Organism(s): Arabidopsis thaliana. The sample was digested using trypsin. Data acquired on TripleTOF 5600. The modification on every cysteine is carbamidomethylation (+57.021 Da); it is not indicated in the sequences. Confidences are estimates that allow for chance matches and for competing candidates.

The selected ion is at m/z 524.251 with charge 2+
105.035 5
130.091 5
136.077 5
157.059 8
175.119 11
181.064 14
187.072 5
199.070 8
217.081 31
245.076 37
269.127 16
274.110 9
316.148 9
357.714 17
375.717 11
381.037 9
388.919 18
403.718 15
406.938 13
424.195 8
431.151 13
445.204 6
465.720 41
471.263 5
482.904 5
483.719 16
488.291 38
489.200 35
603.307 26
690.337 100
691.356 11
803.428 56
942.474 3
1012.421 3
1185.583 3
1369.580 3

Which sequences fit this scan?
DEISDALER
Confidence: 0.99

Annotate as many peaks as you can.
* 175.119 = y1
* 187.072 = int DA
* 217.081 = a2
* 245.076 = b2
* 316.148 = int ISD
* 471.263 = y4-NH3
* 488.291 = y4
* 603.307 = y5
* 690.337 = y6
* 803.428 = y7

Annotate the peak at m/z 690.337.
The ion observed at m/z 690.337 is y6. It represents the last 6 residues (SDALER), charge 1+.

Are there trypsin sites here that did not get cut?
None were missed.

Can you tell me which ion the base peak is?
m/z 690.337 is due to y6, that is, the last 6 residues (SDALER), charge 1+.